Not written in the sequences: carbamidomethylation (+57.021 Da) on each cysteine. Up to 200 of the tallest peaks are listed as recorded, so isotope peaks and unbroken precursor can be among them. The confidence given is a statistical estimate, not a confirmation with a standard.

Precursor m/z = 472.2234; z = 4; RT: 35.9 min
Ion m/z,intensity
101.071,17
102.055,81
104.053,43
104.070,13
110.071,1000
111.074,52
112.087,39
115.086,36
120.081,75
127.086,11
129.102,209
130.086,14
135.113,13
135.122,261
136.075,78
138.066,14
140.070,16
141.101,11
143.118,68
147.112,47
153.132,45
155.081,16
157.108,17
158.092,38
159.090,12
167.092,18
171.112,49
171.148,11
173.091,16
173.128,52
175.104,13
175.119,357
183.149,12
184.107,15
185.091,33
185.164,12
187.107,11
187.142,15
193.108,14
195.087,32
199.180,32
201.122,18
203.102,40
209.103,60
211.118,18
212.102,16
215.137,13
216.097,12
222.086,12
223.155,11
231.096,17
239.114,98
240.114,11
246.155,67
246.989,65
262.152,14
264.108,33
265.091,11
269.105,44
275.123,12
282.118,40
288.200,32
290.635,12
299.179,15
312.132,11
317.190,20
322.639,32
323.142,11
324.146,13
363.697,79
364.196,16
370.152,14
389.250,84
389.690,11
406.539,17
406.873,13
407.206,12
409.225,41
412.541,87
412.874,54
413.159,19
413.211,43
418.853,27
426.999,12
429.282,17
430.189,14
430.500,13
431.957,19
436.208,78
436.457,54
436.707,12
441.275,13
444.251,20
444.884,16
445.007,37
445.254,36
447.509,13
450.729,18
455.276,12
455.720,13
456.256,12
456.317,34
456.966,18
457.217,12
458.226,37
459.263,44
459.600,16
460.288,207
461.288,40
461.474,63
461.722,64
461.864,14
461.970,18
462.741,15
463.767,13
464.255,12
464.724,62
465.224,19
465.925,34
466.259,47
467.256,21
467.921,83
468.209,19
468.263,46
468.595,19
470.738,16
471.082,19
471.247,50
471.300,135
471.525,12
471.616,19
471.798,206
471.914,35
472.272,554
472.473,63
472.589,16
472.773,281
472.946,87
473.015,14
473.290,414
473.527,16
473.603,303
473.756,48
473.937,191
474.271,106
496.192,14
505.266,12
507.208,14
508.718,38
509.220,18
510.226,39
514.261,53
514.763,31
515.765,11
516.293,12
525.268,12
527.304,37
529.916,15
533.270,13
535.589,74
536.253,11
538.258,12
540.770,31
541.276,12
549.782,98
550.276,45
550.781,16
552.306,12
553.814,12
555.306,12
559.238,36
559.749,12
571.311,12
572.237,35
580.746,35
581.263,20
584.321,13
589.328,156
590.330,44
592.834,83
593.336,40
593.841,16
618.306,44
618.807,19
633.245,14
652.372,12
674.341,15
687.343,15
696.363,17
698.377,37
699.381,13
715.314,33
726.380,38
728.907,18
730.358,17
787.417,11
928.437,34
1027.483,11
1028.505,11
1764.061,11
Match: (carb)-THMTHHAVSDHEATLR - high
Calculated mass: 1884.8649 Da; Precursor error: -0.2 ppm; Neutral mass: 1884.864 Da; Residues whose order the peaks leave open: S9-D10
Annotated peaks: Imm-E = 102.06, Imm-M = 104.05, Imm-H = 110.07, Imm-H M+1 = 111.07, Imm-R-NH3 = 112.09, int(AV-CO) = 143.12, int(AT-H2O) = 155.08, y1-H2O = 157.11, y1-NH3 = 158.09, int(AV) = 171.11, int(AT) = 173.09, y1 = 175.12, int(VS) = 187.11, int(TL-CO) = 187.14, int(HA) = 209.10, int(TH-CO) = 211.12, int(TL) = 215.14, int(TH) = 239.11, b2-H2O = 264.11, int(HM) = 269.11, int(HH) = 275.12, b2 = 282.12, y2 = 288.20, y6²⁺ = 363.70, y6²⁺ M+1 = 364.20, int(HMT) = 370.15, y3 = 389.25, y11³⁺ = 412.54, y11³⁺ M+1 = 412.87, b3 = 413.16, y11³⁺ M+2 = 413.21, b7²⁺ = 430.19, y15⁴⁺ = 436.21, y15⁴⁺ M+1 = 436.46, y15⁴⁺ M+2 = 436.71, y8-H2O²⁺ = 455.72, y12³⁺ = 458.23, y4 = 460.29, y4 M+1 = 461.29, y8²⁺ = 464.72, y8²⁺ M+1 = 465.22, b4-H2O = 496.19, int(HMTH) = 507.21, y9²⁺ = 514.26, y9²⁺ M+1 = 514.76, y14³⁺ = 535.59, y10-H2O²⁺ = 540.77, y10-H2O²⁺ M+1 = 541.28, y10²⁺ = 549.78, y5-H2O = 571.31, b10²⁺ = 580.75, y5 = 589.33, y5 M+1 = 590.33, y11²⁺ = 618.31, y11²⁺ M+1 = 618.81, b5-H2O = 633.25, y6 = 726.38, y8 = 928.44

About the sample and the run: This one is from Homo sapiens. Fragmentation type: HCD.